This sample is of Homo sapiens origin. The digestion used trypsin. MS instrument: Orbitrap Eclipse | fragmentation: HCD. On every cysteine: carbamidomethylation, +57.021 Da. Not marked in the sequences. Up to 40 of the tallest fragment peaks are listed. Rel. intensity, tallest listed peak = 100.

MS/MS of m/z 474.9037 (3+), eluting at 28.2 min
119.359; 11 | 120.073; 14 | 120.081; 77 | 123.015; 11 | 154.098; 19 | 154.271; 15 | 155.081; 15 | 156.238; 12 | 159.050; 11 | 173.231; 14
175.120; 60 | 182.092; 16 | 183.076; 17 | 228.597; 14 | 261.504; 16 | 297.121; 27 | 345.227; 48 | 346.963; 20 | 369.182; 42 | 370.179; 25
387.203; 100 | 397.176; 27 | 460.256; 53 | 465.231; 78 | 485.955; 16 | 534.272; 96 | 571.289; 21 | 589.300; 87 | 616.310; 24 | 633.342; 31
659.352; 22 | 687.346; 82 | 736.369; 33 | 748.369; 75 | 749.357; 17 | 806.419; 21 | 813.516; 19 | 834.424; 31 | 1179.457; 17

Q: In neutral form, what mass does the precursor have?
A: Subtract 1.00728 from the m/z and multiply the result by 3: 1421.689 Da.

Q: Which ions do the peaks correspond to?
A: 175.120: y1 | 345.227: y3 | 460.256: y4 | 589.300: y5 | 736.369: y6 | 616.310: b6 | 687.346: b7 | 834.424: b8 | 571.289: y5-H2O | 659.352: a7 | 806.419: a8 | 120.081: F immonium

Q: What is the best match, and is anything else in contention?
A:
  VTRDGSAFEDGLR (secure)
Probably mixed in: QADVFPDR (2+, m/z 474.23): 387.203: y3 | 534.272: y4 | 633.342: y5 | 748.369: y6